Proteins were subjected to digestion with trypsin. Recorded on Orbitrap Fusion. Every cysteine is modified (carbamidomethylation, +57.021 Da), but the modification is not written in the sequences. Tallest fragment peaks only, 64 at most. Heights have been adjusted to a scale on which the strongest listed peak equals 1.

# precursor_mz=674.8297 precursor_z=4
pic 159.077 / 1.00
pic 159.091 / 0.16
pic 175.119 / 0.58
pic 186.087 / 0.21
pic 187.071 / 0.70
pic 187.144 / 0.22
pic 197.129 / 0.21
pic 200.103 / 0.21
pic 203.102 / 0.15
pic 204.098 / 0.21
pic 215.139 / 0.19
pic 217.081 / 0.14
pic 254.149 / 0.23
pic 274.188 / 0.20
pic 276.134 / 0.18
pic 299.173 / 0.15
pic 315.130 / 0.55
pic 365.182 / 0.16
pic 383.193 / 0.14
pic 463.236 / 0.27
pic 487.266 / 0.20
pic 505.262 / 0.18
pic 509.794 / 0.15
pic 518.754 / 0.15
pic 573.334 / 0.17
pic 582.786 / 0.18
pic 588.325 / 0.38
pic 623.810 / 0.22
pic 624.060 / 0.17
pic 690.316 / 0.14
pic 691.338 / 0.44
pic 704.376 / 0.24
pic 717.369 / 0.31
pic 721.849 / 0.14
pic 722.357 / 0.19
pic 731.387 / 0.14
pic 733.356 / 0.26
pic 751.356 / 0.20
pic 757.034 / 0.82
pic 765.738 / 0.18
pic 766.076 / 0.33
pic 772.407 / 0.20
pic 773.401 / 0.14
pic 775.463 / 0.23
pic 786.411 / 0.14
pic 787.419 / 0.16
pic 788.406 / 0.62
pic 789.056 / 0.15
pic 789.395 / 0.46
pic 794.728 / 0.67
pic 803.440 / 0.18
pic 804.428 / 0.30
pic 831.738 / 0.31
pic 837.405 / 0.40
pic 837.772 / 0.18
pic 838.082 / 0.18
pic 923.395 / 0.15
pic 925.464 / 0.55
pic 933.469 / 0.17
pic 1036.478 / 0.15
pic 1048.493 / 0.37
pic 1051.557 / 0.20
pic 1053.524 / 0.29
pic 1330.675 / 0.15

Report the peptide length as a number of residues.
23 amino acid residues.

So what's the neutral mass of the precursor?
That works out to 2695.290 Da: (m/z − 1.00728) × 4.

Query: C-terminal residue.
R, arginine.

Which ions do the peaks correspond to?
* 175.119 = y1 +R
* 588.325 = y4 +HYL
* 717.369 = y5 +E
* 788.406 = y6 +A
* 925.464 = y7 +H
* 463.236 = y7^2
* 1053.524 = y8 +Q
* 721.849 = y11^2 +NFQ
* 733.356 = y18^3
* 757.034 = y19^3 +A
* 794.728 = y20^3 +L
* 187.071 = b2 +DA
* 315.130 = b3 +Q
* 582.786 = y9-17^2
* 159.077 = a2
* 186.087 = AN internal
* 200.103 = AQ internal
* 276.134 = FQ internal
* 299.173 = LAN internal
* 722.357 = y11^2+i

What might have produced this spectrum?
DAQLANDRVAAENFQQHAEHYLR (confidence 0.99)

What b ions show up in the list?
b2 and b3.

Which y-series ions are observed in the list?
y1, y4, y5, y6, y7, y8, y11, y18, y19 and y20.

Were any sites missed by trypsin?
Yes, 1; the enzyme did not cut after R8.

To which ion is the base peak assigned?
m/z 159.077 is due to a2, that is, the first 2 residues (DA), charge 1+, minus CO.